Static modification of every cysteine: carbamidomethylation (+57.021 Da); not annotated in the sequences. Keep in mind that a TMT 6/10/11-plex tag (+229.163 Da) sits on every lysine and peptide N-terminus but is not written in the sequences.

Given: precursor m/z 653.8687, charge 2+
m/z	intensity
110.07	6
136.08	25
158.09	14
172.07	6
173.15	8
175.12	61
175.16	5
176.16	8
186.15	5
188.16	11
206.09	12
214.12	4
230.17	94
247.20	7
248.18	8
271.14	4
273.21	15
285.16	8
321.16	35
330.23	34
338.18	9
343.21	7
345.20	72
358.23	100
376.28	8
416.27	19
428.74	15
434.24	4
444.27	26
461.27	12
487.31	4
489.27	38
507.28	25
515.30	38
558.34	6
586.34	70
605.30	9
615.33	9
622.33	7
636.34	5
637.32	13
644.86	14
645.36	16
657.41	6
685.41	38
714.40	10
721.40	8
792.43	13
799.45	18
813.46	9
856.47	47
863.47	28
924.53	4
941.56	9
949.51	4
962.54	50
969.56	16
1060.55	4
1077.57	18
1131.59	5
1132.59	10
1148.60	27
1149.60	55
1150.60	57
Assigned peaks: 175.12 y1 +R, 338.18 y2 +Y, 622.33 y5 +NGL, 721.40 y6 +V, 792.43 y7 +A, 863.47 y8 +A, 962.54 y9 +V, 345.20 b1 +D, 444.27 b2 +V, 515.30 b3 +A, 586.34 b4 +A, 685.41 b5 +V, 799.45 b6 +N, 856.47 b7 +G, 969.56 b8 +L, 158.09 y1-NH3, 321.16 y2-NH3, 434.24 y3-NH3, 605.30 y5-NH3, 416.27 a2, 487.31 a3, 558.34 a4, 657.41 a5, 941.56 a8, 644.86 precursor-H2O 2+, 645.36 precursor-NH3 2+, 172.07 int(NG), 214.12 int(VN), 271.14 int(VNG), 285.16 int(AVN), 136.08 Imm-Y, 230.17 cleaved tag
Candidate: DVAAVNGLYR
Assignment confidence: confident, 99%
Modified residues: only the fixed ones; Mass error: -1.2 ppm; Share of listed intensity explained: 58%; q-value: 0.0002; Species: Mus musculus; Neutral mass: 1305.723 Da; Order not shown by the fragments: none

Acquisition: The study covers Homo sapiens and Mus musculus. The sample: method: TMT isobaric labelling, high pH reversed-phase fractionation, nanoLC-MS/MS DDA; fraction: fraction 10. Proteins were digested with trypsin. Acquired with HCD fragmentation.